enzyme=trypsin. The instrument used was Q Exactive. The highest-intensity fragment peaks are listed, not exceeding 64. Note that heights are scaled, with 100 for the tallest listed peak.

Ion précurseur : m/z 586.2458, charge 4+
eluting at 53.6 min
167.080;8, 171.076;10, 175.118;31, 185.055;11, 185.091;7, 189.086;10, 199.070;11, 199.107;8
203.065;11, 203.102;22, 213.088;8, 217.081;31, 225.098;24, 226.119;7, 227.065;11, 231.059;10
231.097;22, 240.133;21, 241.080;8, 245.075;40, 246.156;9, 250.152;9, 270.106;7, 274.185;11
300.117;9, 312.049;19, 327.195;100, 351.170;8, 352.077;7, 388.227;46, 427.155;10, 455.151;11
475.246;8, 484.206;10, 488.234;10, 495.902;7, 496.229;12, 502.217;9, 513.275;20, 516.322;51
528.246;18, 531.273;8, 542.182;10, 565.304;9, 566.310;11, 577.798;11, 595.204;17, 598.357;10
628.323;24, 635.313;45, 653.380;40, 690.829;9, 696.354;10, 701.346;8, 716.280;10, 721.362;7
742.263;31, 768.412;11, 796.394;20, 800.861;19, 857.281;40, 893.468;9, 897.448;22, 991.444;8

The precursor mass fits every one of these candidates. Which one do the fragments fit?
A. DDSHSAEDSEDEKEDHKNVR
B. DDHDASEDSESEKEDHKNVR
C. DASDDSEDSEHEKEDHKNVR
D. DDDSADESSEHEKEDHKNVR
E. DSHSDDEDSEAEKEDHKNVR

The answer is A.

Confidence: 0.90
Marked peaks: y1 175.118 | int(SE-CO) 189.086 | int(SE-H2O) 199.070 | a2 203.065 | int(SE) 217.081 | int(SH) 225.098 | int(ED-H2O) 227.065 | b2 231.059 | int(ED) 245.075 | y4-NH3^2+ 250.152 | y2 274.185 | y5^2+ 327.195 | y3 388.227 | a4 427.155 | b4 455.151 | y12^3+ 495.902 | y8^2+ 513.275 | y4 516.322 | b5 542.182 | y9^2+ 577.798 | b6-H2O 595.204 | y10^2+ 635.313 | y5 653.380 | y11-H2O^2+ 690.829 | b7 742.263 | y6 768.412 | y13^2+ 800.861 | b8 857.281 | y7 897.448